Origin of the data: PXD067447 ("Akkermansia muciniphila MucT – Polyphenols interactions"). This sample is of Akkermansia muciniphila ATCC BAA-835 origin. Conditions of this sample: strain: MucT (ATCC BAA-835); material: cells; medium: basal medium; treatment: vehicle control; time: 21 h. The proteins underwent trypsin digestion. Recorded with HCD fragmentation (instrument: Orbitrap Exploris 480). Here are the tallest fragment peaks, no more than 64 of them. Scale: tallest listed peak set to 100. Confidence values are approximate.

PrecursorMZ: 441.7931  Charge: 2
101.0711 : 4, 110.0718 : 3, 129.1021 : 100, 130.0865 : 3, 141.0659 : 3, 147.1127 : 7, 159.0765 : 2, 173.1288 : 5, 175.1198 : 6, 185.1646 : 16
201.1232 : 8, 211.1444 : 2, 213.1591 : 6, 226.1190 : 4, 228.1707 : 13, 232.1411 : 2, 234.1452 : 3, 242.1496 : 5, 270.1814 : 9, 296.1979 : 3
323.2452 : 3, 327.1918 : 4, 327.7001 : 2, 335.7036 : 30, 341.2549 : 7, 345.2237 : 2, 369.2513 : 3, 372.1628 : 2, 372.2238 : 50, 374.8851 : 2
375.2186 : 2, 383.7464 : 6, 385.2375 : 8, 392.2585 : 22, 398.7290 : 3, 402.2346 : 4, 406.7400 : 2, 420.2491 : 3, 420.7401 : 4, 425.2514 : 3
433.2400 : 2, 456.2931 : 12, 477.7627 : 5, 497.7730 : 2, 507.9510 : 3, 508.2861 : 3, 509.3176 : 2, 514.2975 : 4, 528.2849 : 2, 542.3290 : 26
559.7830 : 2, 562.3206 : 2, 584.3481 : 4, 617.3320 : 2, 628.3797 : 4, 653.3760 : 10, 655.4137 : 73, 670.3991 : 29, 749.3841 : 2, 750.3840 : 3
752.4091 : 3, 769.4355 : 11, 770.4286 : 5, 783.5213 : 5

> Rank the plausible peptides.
{"VKLVAPGAK": "99%"}

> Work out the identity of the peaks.
y1-H2O 129.1021, y1-NH3 130.0865, y1 147.1127, y2-NH3 201.1232, b2-NH3 211.1444, internal APG 226.1190, b2 228.1707, b6-NH3++ 296.1979, b3-H2O 323.2452, b3 341.2549, y4 372.2238, y8-NH3++ 383.7464, y8++ 392.2585, y6 542.3290, y7 655.4137

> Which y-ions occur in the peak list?
y1, y4, y6, y7 and y8.

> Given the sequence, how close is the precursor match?
We calculate m/z 441.7922, so the error is +2.0 ppm.

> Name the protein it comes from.
Beta-hexosaminidase Amuc_2136 (Amuc_2136, B2UPR7), residues 158 to 166.

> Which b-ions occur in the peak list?
b2 and b3.